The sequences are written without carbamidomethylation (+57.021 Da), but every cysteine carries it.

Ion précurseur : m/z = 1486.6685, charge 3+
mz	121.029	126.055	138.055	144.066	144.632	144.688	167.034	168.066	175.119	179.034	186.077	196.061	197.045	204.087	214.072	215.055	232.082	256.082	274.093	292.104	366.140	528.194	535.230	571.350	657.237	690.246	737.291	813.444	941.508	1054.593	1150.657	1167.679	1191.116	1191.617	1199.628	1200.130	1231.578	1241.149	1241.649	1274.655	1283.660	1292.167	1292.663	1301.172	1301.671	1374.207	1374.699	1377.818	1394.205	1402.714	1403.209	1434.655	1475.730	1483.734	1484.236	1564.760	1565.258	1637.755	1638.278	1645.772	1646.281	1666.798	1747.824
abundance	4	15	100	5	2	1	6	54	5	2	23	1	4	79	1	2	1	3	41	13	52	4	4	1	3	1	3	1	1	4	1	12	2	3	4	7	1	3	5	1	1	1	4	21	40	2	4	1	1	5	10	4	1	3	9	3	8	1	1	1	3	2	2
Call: KIESINQQLLPLGN[+2059.7349]ISDNMDR
How sure: 0.90
Molecular formula: C180H301N35O92S; Monoisotopic mass: 4456.9671 Da; Mass error: +3.7 ppm; Source protein: Laminin subunit alpha-3 (LAMA3, Q16787); Position in protein: 2352-2372; Neutral mass: 4456.984 Da
Annotated peaks: 138.055 [oxonium HexNAc fragment], 144.066 [oxonium HexNAc fragment], 168.066 [oxonium HexNAc-2H2O], 175.119 [y1], 186.077 [oxonium HexNAc-H2O], 204.087 [oxonium HexNAc], 274.093 [oxonium NeuAc-H2O], 292.104 [oxonium NeuAc], 366.140 [oxonium HexHexNAc], 528.194 [oxonium Hex2HexNAc], 535.230 [y4], 571.350 [b5], 657.237 [oxonium HexHexNAcNeuAc], 737.291 [y6], 813.444 [b7], 941.508 [b8], 1054.593 [b9], 1150.657 [b10-NH3], 1167.679 [b10], 1199.628 [Y0++], 1200.130 [Y0++ isotope], 1231.578 [y11], 1301.172 [Y1++], 1301.671 [Y1++ isotope], 1374.207 [Y1+Fuc++], 1374.699 [Y1+Fuc++ isotope], 1377.818 [b12], 1402.714 [Y2++], 1403.209 [Y2++ isotope], 1475.730 [Y2+Fuc++], 1483.734 [Y3++], 1484.236 [Y3++ isotope], 1564.760 [Y4++], 1565.258 [Y4++ isotope]

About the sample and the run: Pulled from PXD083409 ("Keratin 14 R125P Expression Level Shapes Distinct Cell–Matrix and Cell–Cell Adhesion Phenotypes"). The analysed material came from Homo sapiens. Recorded for this sample: material: integrin adhesion complexes from keratinocytes; time: 72 h culture; extract: DTBP-crosslinked integrin adhesion complex isolation, in-gel trypsin digestion. enzyme=trypsin. Acquisition was done on Q Exactive HF.